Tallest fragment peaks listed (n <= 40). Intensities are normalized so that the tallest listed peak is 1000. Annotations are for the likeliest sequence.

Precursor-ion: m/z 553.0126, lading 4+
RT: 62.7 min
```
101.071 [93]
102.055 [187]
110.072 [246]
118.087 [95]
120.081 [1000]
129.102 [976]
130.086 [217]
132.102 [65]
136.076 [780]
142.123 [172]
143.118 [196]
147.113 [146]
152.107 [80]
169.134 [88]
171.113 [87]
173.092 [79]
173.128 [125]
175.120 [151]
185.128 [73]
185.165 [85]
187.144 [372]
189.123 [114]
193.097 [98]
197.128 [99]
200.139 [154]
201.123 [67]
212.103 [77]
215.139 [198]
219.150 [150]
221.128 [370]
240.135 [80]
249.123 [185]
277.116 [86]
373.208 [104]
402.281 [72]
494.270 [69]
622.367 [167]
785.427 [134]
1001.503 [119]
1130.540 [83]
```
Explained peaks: 102.06 is imm(E) | 120.08 is imm(F) | 129.10 is y1-H2O | 130.09 is y1-NH3 | 136.08 is imm(Y) | 147.11 is y1 | 187.14 is a2 | 189.12 is y4+++ | 197.13 is b2-H2O | 215.14 is b2 | 221.13 is internal-TF-CO | 249.12 is internal-TF | 277.12 is internal-FE | 402.28 is y3 | 622.37 is y5 | 785.43 is y6 | 1001.50 is y8 | 1130.54 is y9
Peptide call: LTTFEDDEKESEYGYVRK [probable, 90%]
Modifications: none
Monoisotopic mass: 2208.0223 Da
Intensity explained: 69%
Bond coverage: 8 of 17
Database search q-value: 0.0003
Protein: V-type proton ATPase catalytic subunit A (VHA-A, O23654)
Protein's organism: Arabidopsis thaliana
Observed mass: 2208.021 Da
Residues whose order the peaks leave open: L1-T2, T3-K9, S11-E12, V16-R17

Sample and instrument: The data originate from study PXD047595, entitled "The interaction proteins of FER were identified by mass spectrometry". Sample organism: Arabidopsis thaliana. Recorded for this sample: genotype: FER-GFP transgenic; treatment: FER-GFP pull-down. The digestion used trypsin. Peptides were fragmented with HCD and the spectra were recorded on Q Exactive Plus.